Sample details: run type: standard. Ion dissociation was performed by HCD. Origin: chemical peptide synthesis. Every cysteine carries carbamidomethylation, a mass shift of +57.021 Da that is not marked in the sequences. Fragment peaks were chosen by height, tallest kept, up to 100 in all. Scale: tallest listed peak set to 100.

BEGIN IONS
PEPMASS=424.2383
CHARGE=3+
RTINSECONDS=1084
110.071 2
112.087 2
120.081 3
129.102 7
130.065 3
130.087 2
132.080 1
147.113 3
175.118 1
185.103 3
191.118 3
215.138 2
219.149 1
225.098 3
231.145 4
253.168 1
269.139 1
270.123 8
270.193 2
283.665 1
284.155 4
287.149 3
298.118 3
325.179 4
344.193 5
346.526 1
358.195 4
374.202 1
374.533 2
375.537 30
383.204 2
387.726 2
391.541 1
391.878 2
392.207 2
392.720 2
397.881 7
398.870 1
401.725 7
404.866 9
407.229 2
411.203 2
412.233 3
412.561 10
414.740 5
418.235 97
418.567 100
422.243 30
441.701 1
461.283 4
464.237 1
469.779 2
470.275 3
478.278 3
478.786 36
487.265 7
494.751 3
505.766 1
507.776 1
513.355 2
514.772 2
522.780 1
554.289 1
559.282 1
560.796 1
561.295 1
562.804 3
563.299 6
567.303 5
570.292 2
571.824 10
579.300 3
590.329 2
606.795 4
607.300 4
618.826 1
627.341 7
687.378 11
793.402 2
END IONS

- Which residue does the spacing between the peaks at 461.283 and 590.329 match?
  The gap equals 129.046 and corresponds to glutamate (E), which has a residue mass of 129.043.

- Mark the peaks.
  - 112.087: immonium R-NH3
- 129.102: y1-H2O
- 130.087: y1-NH3
- 147.113: y1
- 231.145: y4++
- 270.193: internal LR
- 283.665: b4-H2O++
- 284.155: b4-NH3++
- 287.149: a2
- 298.118: b2-NH3
- 344.193: y6++
- 383.204: internal RPE
- 411.203: b3-NH3
- 418.235: prec-H2O+++
- 418.567: prec-NH3+++
- 422.243: y7++
- 461.283: y4
- 469.779: y8-H2O++
- 470.275: y8-NH3++
- 478.786: y8++
- 554.289: b9-NH3++
- 562.804: b9++
- 567.303: b4-NH3
- 571.824: y9++
- 590.329: y5
- 687.378: y6
- 793.402: b6-NH3

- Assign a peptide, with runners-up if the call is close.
  QWLRPEARSK [0.99]